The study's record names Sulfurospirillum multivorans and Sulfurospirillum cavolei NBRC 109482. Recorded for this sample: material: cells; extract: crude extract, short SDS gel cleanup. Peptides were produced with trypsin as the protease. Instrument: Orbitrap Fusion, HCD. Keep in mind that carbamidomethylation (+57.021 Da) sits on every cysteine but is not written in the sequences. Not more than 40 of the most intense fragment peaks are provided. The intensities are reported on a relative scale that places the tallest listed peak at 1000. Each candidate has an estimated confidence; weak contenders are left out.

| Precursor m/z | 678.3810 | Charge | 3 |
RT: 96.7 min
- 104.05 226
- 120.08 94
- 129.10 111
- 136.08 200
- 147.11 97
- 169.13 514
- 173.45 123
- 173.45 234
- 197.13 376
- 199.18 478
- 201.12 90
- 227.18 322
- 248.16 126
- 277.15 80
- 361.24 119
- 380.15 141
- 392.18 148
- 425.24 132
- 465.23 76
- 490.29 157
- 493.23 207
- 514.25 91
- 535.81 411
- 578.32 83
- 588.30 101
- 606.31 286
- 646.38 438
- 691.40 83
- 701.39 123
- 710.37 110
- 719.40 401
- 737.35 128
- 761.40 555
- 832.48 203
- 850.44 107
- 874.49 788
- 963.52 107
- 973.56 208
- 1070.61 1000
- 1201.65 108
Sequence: LILTDYLMPVIDGVELTK
Estimated probability: 99%
Modifications: none
Elemental formula: C94H157N19O28S
Intensity explained: 84%
Bond coverage: 12 of 17
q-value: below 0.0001
Order not shown by the fragments: L3-Y6, G13-V14
Ions assigned: 104.05 is Imm-M, 129.10 is y1-H2O, 136.08 is Imm-Y, 147.11 is y1, 169.13 is PV-CO internal, 197.13 is PV internal, 199.18 is a2, 227.18 is b2, 248.16 is y2, 277.15 is YL internal, 361.24 is y3, 380.15 is TDY internal, 392.18 is DYL internal, 425.24 is PVID internal, 490.29 is y4, 493.23 is LTDY internal, 535.81 is y10(2+), 646.38 is y6, 691.40 is a6, 701.39 is b6-H2O, 719.40 is b6, 761.40 is y7, 832.48 is b7, 874.49 is y8, 963.52 is b8, 973.56 is y9, 1070.61 is y10, 1201.65 is y11